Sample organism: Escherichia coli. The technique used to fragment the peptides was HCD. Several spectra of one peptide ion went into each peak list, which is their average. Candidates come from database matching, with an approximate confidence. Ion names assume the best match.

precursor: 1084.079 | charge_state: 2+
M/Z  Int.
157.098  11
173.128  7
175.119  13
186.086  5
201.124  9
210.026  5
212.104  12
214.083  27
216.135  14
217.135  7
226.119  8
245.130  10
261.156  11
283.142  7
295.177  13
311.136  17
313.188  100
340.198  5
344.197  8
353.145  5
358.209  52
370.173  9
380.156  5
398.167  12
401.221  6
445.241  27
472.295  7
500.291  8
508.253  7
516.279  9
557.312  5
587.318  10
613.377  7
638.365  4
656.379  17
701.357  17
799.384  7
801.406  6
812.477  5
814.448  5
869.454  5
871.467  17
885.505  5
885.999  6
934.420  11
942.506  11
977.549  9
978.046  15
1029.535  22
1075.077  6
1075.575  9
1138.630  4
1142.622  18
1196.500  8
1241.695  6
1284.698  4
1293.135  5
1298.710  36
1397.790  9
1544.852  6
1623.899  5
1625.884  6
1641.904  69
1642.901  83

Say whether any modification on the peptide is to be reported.
Yes, the following: formylation on the N-terminus.

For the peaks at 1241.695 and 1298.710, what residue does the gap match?
That is a gap of 57.015, so it matches glycine (G) (residue mass 57.021).

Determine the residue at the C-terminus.
The residue is lysine (K).

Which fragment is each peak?
261.156 [y_2] | 358.209 [y_3] | 445.241 [y_4] | 516.279 [y_5] | 587.318 [y_6] | 701.357 [y_7] | 814.448 [y_8] | 871.467 [y_9] | 942.506 [y_10] | 1029.535 [y_11] | 1142.622 [y_12] | 1241.695 [y_13] | 1298.710 [y_14] | 1397.790 [y_15] | 1544.852 [y_16] | 1641.904 [y_17] | 885.505 [y_18^2+] | 977.549 [y_20^2+] | 214.083 [b_2] | 311.136 [b_3] | 398.167 [b_4] | 869.454 [b_8] | 1138.630 [b_11] | 340.198 [y_3-H2O] | 1623.899 [y_17-H2O] | 380.156 [b_4-H2O] | 508.253 [b_5-H2O] | 186.086 [a_2] | 283.142 [a_3] | 370.173 [a_4] | 1075.077 [parent-H2O^2+] | 1075.575 [parent-NH3^2+] | 157.098 [int. VG] | 173.128 [int. LS-CO] | 201.124 [int. LS] | 212.104 [int. PN] | 216.135 [int. SK] | 217.135 [int. PF-CO] | 226.119 [int. QP] | 245.130 [int. PF] | 295.177 [int. PSK-H2O] | 313.188 [int. PSK] | 344.197 [int. PFV] | 401.221 [int. PFVG] | 472.295 [int. KPFV] | 500.291 [int. PFVGV] | 557.312 [int. PSKPF] | 613.377 [int. PFVGVL] | 656.379 [int. PSKPFV] | 885.999 [y_18^2+ isotope] | 978.046 [y_20^2+ isotope] | 1642.901 [y_17 isotope]

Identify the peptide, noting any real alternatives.
#1 (fo)-GQPSKPFVGVLSAGINAASPNK (confidence 0.98)